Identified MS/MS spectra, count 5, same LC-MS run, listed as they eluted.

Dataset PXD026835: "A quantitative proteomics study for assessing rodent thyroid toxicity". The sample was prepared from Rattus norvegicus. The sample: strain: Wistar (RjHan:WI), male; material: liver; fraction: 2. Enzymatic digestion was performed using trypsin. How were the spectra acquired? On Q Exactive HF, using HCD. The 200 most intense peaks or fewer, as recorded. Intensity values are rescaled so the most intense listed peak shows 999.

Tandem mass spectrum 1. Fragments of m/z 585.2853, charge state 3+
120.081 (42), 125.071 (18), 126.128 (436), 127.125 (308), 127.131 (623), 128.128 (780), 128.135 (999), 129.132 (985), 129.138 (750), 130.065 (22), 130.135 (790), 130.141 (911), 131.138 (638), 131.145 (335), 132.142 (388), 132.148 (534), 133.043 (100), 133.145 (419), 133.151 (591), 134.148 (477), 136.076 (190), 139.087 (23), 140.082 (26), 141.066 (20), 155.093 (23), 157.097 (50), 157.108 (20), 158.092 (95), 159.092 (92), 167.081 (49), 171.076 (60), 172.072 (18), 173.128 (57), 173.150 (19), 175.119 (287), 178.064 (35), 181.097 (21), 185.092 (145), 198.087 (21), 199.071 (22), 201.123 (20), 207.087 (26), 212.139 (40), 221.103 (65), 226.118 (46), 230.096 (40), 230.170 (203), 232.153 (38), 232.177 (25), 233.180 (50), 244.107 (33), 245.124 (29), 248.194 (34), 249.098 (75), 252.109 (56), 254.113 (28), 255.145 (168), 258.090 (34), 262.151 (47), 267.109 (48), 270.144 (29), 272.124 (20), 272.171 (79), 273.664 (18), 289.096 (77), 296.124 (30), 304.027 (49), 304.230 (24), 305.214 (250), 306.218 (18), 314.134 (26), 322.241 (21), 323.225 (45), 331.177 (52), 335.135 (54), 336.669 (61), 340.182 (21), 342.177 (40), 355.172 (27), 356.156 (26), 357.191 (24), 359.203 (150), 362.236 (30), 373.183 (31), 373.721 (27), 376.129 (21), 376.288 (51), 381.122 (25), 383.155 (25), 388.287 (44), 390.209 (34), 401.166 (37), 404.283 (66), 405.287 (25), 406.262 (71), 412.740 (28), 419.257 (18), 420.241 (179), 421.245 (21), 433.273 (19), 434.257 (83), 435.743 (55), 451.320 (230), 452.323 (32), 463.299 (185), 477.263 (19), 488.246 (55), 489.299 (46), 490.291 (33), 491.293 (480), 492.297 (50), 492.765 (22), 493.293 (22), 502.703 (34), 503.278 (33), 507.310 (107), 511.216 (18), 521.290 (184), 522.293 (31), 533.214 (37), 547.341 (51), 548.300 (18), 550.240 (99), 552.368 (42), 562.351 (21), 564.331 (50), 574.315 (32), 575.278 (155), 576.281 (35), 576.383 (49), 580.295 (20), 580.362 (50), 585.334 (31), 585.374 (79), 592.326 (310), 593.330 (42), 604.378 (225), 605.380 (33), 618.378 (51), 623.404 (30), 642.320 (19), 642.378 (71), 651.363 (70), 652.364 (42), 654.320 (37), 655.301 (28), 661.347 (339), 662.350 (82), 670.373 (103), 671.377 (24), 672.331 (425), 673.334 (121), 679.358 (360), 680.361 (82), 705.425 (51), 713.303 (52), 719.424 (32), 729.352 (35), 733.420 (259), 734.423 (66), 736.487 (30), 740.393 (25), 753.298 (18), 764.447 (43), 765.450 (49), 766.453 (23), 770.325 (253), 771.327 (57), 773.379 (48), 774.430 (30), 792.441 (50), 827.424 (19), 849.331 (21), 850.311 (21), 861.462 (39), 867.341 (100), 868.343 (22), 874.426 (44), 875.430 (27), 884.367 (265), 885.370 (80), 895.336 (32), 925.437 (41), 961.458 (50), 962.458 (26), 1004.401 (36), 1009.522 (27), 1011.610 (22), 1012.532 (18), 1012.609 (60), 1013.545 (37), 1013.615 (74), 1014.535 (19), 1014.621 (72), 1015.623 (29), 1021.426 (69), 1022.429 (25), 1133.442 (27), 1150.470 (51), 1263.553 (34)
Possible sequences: {"[TMTpro]-WIEHNGYC[Carbamidomethyl]QSR": 0.99}
Theoretical neutral mass: 1752.8327 Da; Precursor neutral mass: 1752.834 Da; Residues whose order the peaks leave open: none
Explained peaks: 126.128 -> reporter, 127.125 -> reporter, 127.131 -> reporter, 128.128 -> reporter, 128.135 -> reporter, 129.132 -> reporter, 129.138 -> reporter, 130.135 -> reporter, 130.141 -> reporter, 131.138 -> reporter, 131.145 -> reporter, 132.142 -> reporter, 132.148 -> reporter, 133.043 -> imm. C(cam), 133.145 -> reporter, 133.151 -> reporter, 134.148 -> reporter, 136.076 -> imm. Y, 157.108 -> y1-H2O, 158.092 -> y1-NH3, 159.092 -> imm. W, 175.119 -> y1, 245.124 -> y2-NH3, 262.151 -> y2, 267.109 -> y4-NH3++, 305.214 -> whole tag, 306.218 -> whole tag M+1, 335.135 -> internal NGY, 373.183 -> y3-NH3, 376.129 -> internal C[Carbamidomethyl]QS, 381.122 -> internal GYC[Carbamidomethyl], 390.209 -> y3, 435.743 -> b4++, 463.299 -> a1, 491.293 -> b1, 492.297 -> b1 M+1, 492.765 -> b5++, 502.703 -> y8-NH3++, 511.216 -> y8++, 533.214 -> y4-NH3, 550.240 -> y4, 576.383 -> a2, 604.378 -> b2, 605.380 -> b2 M+1, 705.425 -> a3, 713.303 -> y5, 733.420 -> b3, 734.423 -> b3 M+1, 753.298 -> y6-NH3, 770.325 -> y6, 771.327 -> y6 M+1, 867.341 -> y7-NH3, 868.343 -> y7-NH3 M+1, 884.367 -> y7, 885.370 -> y7 M+1, 1004.401 -> y8-NH3, 1021.426 -> y8, 1022.429 -> y8 M+1, 1133.442 -> y9-NH3, 1150.470 -> y9, 1263.553 -> y10

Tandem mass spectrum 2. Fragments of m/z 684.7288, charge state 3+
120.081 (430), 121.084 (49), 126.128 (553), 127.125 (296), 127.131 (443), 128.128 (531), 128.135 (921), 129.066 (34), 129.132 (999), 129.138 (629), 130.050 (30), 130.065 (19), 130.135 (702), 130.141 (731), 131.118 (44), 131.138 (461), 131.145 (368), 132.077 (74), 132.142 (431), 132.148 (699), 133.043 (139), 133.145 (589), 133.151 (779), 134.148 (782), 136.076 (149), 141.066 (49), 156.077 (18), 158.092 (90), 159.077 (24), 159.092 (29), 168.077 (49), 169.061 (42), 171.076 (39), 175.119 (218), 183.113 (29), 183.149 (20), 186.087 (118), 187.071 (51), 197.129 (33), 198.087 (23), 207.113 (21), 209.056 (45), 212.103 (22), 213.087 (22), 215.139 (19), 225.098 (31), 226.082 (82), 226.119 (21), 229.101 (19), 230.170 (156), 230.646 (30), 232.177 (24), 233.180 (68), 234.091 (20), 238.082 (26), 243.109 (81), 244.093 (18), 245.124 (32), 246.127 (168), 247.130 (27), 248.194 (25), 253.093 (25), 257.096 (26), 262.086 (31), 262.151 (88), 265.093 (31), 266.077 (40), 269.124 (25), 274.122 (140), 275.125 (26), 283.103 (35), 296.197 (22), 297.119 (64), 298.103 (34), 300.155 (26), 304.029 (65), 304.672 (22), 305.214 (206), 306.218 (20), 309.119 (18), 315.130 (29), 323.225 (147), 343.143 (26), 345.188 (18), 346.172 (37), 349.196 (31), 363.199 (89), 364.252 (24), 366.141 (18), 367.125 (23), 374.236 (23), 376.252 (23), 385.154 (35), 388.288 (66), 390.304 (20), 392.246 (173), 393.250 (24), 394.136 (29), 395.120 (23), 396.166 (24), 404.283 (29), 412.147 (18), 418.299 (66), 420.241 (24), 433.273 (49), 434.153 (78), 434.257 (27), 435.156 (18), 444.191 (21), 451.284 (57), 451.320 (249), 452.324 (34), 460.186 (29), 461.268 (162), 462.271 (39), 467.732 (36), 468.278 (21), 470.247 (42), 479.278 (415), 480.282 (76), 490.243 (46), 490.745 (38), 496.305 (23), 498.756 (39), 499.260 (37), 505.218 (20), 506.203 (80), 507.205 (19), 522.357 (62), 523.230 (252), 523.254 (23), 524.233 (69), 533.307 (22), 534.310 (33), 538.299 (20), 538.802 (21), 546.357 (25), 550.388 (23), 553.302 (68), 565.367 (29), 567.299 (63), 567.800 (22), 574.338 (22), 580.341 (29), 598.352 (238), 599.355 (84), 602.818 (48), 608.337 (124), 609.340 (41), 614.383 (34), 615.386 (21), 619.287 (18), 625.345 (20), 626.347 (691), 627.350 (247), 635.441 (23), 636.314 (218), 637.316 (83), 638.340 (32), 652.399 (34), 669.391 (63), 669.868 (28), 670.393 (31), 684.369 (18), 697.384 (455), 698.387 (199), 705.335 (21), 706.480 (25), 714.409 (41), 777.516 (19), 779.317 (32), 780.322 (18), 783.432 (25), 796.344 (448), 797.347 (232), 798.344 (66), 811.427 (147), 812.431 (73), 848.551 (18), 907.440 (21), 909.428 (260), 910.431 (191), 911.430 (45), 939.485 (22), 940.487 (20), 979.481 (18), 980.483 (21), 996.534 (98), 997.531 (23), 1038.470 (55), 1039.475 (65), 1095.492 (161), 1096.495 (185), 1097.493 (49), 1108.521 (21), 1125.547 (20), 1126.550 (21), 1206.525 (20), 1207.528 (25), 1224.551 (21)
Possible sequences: {"[TMTpro]-IFSTQDHAAAAIAK[TMTpro]": 0.90}
Theoretical neutral mass: 2051.1661 Da; Precursor neutral mass: 2051.165 Da; Residues whose order the peaks leave open: T4-D6
Explained peaks: 120.081 -> imm. F, 121.084 -> imm. F M+1, 126.128 -> reporter, 127.125 -> reporter, 127.131 -> reporter, 128.128 -> reporter, 128.135 -> reporter, 129.132 -> reporter, 129.138 -> reporter, 130.135 -> reporter, 130.141 -> reporter, 131.138 -> reporter, 131.145 -> reporter, 132.142 -> reporter, 132.148 -> reporter, 133.145 -> reporter, 133.151 -> reporter, 134.148 -> reporter, 305.214 -> whole tag, 306.218 -> whole tag M+1, 390.304 -> a1, 418.299 -> b1, 451.320 -> y1, 452.324 -> y1 M+1, 522.357 -> y2, 565.367 -> b2, 567.299 -> b7++, 567.800 -> b7++ M+1, 602.818 -> b8++, 635.441 -> y3, 638.340 -> b9++, 652.399 -> b3, 706.480 -> y4, 777.516 -> y5, 848.551 -> y6, 996.534 -> b6, 997.531 -> b6 M+1

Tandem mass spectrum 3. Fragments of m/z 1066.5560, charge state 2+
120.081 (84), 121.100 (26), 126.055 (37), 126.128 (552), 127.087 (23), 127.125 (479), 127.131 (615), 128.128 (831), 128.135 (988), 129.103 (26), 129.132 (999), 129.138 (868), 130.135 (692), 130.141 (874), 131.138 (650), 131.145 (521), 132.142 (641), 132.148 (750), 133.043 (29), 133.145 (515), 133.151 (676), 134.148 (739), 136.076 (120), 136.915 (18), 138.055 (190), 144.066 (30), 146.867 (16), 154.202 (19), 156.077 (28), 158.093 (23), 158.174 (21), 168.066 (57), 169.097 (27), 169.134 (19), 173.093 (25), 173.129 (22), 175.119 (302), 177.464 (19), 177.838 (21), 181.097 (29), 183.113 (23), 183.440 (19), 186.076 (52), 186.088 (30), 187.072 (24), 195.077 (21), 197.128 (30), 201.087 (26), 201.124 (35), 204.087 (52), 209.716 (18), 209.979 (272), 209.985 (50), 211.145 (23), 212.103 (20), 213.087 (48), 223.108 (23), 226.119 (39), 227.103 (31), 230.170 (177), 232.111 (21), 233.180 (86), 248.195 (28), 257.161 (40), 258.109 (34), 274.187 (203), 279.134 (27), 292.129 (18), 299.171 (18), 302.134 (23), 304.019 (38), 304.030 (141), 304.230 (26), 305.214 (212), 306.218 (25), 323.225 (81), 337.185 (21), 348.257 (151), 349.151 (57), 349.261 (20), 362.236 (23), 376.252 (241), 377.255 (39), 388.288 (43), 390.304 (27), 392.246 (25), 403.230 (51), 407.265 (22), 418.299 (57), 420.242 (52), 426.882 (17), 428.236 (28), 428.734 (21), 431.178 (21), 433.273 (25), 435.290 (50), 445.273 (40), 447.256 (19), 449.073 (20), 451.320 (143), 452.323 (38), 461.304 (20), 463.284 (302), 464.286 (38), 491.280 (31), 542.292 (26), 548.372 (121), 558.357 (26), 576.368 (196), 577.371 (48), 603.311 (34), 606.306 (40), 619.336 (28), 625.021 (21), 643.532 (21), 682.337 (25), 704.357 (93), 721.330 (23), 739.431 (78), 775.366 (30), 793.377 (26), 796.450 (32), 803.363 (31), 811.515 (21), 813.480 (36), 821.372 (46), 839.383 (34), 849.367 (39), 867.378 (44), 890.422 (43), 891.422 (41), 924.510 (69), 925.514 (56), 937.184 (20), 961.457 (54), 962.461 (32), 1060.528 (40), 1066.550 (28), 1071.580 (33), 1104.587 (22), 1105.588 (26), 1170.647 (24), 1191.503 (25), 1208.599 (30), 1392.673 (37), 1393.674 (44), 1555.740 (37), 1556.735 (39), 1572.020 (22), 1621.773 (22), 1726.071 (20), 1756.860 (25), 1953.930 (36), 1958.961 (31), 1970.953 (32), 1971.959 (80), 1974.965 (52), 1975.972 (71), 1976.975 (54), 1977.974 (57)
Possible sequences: {"[TMTpro]-ASIYGQFVAGETAEEVR at M+1": 0.99}
Theoretical neutral mass: 2130.0918 Da; Precursor neutral mass: 2131.097 Da (M+1 peak); Residues whose order the peaks leave open: G10-E11, A13-E14
Explained peaks: 120.081 -> imm. F, 126.128 -> reporter, 127.125 -> reporter, 127.131 -> reporter, 128.128 -> reporter, 128.135 -> reporter, 129.132 -> reporter, 129.138 -> reporter, 130.135 -> reporter, 130.141 -> reporter, 131.138 -> reporter, 131.145 -> reporter, 132.142 -> reporter, 132.148 -> reporter, 133.145 -> reporter, 133.151 -> reporter, 134.148 -> reporter, 136.076 -> imm. Y, 158.093 -> y1-NH3, 173.093 -> internal TA, 173.129 -> internal SI-CO, 175.119 -> y1, 183.113 -> internal SI-H2O, 186.088 -> internal GQ, 187.072 -> internal GE, 201.087 -> internal AE, 201.124 -> internal SI, 257.161 -> y2-NH3, 258.109 -> internal AGE, 274.187 -> y2, 302.134 -> internal ETA, 305.214 -> whole tag, 306.218 -> whole tag M+1, 348.257 -> a1, 349.151 -> internal YGQ, 349.261 -> a1 M+1, 376.252 -> b1, 377.255 -> b1 M+1, 403.230 -> y3, 431.178 -> internal ETAE, 435.290 -> a2, 445.273 -> b2-H2O, 463.284 -> b2, 464.286 -> b2 M+1, 548.372 -> a3, 558.357 -> b3-H2O, 576.368 -> b3, 577.371 -> b3 M+1, 603.311 -> y5, 704.357 -> y6, 739.431 -> b4, 796.450 -> b5, 890.422 -> y8, 891.422 -> y8 M+1, 924.510 -> b6, 925.514 -> b6 M+1, 961.457 -> y9, 962.461 -> y9 M+1, 1060.528 -> y10, 1071.580 -> b7, 1170.647 -> b8, 1392.673 -> y13, 1393.674 -> y13 M+1, 1555.740 -> y14, 1556.735 -> y14 M+1

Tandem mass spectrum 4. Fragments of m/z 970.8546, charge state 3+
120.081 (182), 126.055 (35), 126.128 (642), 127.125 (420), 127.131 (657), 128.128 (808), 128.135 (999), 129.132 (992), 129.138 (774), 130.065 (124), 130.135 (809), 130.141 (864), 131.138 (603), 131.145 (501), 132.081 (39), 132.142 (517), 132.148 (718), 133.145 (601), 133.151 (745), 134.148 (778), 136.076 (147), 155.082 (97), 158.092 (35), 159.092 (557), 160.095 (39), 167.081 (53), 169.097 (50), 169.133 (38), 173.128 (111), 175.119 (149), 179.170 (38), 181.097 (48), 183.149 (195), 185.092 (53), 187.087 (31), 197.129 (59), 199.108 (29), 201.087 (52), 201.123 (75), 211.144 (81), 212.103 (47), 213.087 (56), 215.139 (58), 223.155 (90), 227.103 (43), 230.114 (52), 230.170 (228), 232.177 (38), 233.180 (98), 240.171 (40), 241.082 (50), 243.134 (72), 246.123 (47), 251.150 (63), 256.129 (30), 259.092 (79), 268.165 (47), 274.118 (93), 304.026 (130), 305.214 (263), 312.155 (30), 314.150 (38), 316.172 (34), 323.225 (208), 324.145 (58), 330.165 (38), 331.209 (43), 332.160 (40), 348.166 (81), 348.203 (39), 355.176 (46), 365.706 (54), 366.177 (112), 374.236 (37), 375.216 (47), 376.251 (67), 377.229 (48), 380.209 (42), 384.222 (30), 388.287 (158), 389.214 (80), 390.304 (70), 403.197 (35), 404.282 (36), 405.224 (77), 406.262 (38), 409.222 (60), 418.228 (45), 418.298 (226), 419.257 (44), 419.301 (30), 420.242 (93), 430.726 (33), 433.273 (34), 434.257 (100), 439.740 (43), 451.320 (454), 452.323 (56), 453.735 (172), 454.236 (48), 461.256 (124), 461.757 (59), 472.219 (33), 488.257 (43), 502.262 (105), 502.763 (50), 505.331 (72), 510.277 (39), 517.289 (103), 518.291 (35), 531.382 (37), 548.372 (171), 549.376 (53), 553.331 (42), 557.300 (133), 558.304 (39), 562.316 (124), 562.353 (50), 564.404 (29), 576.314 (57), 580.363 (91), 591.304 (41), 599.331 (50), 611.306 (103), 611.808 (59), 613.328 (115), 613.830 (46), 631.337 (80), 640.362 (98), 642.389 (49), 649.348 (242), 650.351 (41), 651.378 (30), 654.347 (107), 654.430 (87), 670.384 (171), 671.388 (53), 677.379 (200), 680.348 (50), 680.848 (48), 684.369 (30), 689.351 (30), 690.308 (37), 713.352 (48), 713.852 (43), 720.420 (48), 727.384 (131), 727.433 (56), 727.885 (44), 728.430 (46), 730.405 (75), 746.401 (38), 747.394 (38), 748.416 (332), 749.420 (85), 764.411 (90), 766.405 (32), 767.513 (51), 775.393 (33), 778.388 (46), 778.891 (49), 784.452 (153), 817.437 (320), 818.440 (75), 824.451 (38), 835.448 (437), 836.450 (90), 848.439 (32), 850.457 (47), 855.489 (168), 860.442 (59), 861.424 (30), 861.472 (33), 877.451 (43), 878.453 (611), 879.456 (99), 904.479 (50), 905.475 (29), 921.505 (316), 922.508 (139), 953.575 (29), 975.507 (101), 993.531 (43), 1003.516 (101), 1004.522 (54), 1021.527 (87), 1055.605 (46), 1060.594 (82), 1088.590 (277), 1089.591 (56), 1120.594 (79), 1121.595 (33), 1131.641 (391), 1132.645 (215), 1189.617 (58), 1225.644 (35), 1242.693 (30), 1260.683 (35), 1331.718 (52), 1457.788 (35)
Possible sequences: {"[TMTpro]-LSGDSNPLHIDPSFASIAGFEK[TMTpro]": 0.99}
Theoretical neutral mass: 2909.5420 Da; Precursor neutral mass: 2909.542 Da; Residues whose order the peaks leave open: I10-D11, P12-A15, S16-I17
Explained peaks: 120.081 -> imm. F, 126.128 -> reporter, 127.125 -> reporter, 127.131 -> reporter, 128.128 -> reporter, 128.135 -> reporter, 129.132 -> reporter, 129.138 -> reporter, 130.135 -> reporter, 130.141 -> reporter, 131.138 -> reporter, 131.145 -> reporter, 132.142 -> reporter, 132.148 -> reporter, 133.145 -> reporter, 133.151 -> reporter, 134.148 -> reporter, 305.214 -> whole tag, 314.150 -> internal PSF-H2O, 332.160 -> internal PSF, 348.203 -> internal PLH, 366.177 -> internal HID, 390.304 -> a1, 403.197 -> internal PSFA, 418.298 -> b1, 419.301 -> b1 M+1, 451.320 -> y1, 452.323 -> y1 M+1, 505.331 -> b2, 562.353 -> b3, 576.314 -> internal PLHID, 580.363 -> y2, 613.328 -> b9++, 613.830 -> b9++ M+1, 677.379 -> b4, 727.384 -> b11++, 727.433 -> y3, 727.885 -> b11++ M+1, 728.430 -> y3 M+1, 746.401 -> b5-H2O, 764.411 -> b5, 784.452 -> y4, 850.457 -> a6, 855.489 -> y5, 860.442 -> b6-H2O, 861.424 -> b6-NH3, 878.453 -> b6, 879.456 -> b6 M+1, 975.507 -> b7, 1055.605 -> y7, 1060.594 -> a8, 1088.590 -> b8, 1089.591 -> b8 M+1, 1225.644 -> b9, 1457.788 -> y11

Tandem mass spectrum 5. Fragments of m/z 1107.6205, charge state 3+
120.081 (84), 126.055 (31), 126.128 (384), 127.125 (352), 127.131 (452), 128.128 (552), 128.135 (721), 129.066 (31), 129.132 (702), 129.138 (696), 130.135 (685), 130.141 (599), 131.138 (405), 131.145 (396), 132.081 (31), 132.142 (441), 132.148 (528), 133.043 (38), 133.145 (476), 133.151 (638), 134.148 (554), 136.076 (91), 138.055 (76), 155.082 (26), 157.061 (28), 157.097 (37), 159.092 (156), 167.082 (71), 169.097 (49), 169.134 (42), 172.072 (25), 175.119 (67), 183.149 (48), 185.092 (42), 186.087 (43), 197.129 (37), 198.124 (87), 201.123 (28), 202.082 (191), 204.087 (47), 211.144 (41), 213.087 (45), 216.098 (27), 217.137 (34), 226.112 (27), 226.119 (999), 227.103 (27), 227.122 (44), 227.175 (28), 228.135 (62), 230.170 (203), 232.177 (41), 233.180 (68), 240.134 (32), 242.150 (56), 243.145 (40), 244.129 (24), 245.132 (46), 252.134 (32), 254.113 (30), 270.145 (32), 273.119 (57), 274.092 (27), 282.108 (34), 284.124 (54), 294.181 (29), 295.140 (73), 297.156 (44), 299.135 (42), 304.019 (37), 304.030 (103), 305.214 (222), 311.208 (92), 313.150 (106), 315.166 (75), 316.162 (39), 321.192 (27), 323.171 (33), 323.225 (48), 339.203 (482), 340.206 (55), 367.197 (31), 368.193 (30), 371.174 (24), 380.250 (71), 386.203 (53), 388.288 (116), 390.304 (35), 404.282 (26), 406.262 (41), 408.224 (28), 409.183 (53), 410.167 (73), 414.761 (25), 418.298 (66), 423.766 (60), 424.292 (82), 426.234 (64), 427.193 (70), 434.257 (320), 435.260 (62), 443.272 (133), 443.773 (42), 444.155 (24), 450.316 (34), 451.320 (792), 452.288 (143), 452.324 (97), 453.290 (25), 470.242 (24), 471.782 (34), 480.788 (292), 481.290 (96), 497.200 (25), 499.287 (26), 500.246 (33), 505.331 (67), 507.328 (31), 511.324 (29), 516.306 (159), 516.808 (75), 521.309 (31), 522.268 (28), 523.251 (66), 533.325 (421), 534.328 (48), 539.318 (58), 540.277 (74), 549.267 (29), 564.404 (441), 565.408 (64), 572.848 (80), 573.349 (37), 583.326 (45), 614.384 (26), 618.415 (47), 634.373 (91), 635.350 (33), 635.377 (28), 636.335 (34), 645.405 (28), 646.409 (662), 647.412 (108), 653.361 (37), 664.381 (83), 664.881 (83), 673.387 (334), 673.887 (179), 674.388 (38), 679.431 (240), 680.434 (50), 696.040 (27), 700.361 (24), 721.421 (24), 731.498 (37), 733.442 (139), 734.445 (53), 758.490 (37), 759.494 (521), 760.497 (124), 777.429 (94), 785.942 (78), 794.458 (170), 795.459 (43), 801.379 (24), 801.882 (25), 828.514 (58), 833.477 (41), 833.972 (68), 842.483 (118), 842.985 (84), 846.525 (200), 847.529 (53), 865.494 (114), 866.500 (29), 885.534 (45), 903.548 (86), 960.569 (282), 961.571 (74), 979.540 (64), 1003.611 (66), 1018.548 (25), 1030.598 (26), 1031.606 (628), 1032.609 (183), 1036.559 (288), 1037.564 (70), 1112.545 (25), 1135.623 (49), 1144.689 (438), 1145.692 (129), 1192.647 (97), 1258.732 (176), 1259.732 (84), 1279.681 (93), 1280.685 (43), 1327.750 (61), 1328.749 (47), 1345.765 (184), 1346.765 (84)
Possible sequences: {"[TMTpro]-EVILSGGAINSPQLLMLSGVGNADDLK[TMTpro] at M+1": 0.99}
Theoretical neutral mass: 3318.8354 Da; Precursor neutral mass: 3319.840 Da (M+1 peak); Residues whose order the peaks leave open: P12-L17
Explained peaks: 126.128 -> reporter, 127.125 -> reporter, 127.131 -> reporter, 128.128 -> reporter, 128.135 -> reporter, 129.066 -> internal GA, 129.132 -> reporter, 129.138 -> reporter, 130.135 -> reporter, 130.141 -> reporter, 131.138 -> reporter, 131.145 -> reporter, 132.142 -> reporter, 132.148 -> reporter, 133.145 -> reporter, 133.151 -> reporter, 134.148 -> reporter, 157.097 -> internal GV, 167.082 -> internal SP-H2O, 172.072 -> internal GN, 185.092 -> internal SP, 186.087 -> internal NA, 198.124 -> internal PQ-CO, 201.123 -> internal LS, 202.082 -> internal NS, 217.137 -> internal LM-CO, 226.119 -> internal PQ, 227.122 -> internal PQ M+1, 227.175 -> internal IL, 228.135 -> internal IN, 242.150 -> internal QL, 244.129 -> internal SGV, 245.132 -> internal LM, 273.119 -> internal SGGA, 295.140 -> internal SPQ-H2O, 297.156 -> internal INS-H2O, 299.135 -> internal NSP, 305.214 -> whole tag, 313.150 -> internal SPQ, 315.166 -> internal INS, 339.203 -> internal PQL, 340.206 -> internal PQL M+1, 386.203 -> internal AINS, 406.262 -> a1, 426.234 -> internal SPQL, 427.193 -> internal NSPQ, 434.257 -> b1, 435.260 -> b1 M+1, 451.320 -> y1, 452.288 -> internal PQLL, 452.324 -> y1 M+1, 453.290 -> internal PQLL M+1, 505.331 -> a2, 533.325 -> b2, 534.328 -> b2 M+1, 564.404 -> y2, 565.408 -> y2 M+1, 583.326 -> internal PQLLM, 618.415 -> a3, 646.409 -> b3, 647.412 -> b3 M+1, 679.431 -> y3, 680.434 -> y3 M+1, 731.498 -> a4, 759.494 -> b4, 760.497 -> b4 M+1, 777.429 -> y4-NH3, 794.458 -> y4, 795.459 -> y4 M+1, 828.514 -> b5-H2O, 846.525 -> b5, 847.529 -> b5 M+1, 865.494 -> y5, 866.500 -> y5 M+1, 885.534 -> b6-H2O, 903.548 -> b6, 960.569 -> b7, 961.571 -> b7 M+1, 979.540 -> y6, 1003.611 -> a8, 1018.548 -> y7-H2O, 1031.606 -> b8, 1032.609 -> b8 M+1, 1036.559 -> y7, 1037.564 -> y7 M+1, 1135.623 -> y8, 1144.689 -> b9, 1145.692 -> b9 M+1, 1192.647 -> y9, 1258.732 -> b10, 1259.732 -> b10 M+1, 1279.681 -> y10, 1280.685 -> y10 M+1, 1327.750 -> b11-H2O, 1328.749 -> b11-H2O M+1, 1345.765 -> b11, 1346.765 -> b11 M+1